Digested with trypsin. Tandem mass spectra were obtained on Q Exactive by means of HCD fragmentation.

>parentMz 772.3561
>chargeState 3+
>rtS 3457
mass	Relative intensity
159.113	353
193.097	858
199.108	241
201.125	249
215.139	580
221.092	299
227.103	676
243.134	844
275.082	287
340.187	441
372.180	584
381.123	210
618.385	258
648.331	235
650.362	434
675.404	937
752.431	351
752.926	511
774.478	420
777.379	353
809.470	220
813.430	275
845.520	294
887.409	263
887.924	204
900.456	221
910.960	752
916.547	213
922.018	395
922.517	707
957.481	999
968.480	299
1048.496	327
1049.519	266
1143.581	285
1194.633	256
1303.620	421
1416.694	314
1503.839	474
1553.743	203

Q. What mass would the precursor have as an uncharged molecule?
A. The neutral mass is 2314.046 Da, from (m/z − 1.00728) × 3.

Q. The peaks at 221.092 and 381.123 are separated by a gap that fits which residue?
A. The peaks are 160.031 apart, matching cysteine (C) with carbamidomethylation with residue mass 160.031.

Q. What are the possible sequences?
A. GYC(+57.02)NPGIHLC(+57.02)SVGSYTINFR, high

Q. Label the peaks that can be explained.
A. y8 (957.481), a2 (193.097), y16 2+ (910.960), y5 (650.362), y11 (1303.620), y13 2+ (777.379), y12 (1416.694), b2 (221.092), y10 (1143.581), y6 (813.430), y7 (900.456), b3 (381.123), y13 (1553.743)

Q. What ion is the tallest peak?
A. m/z: 957.481 | Ion: y8 | Description: the last 8 residues (GSYTINFR), charge 1+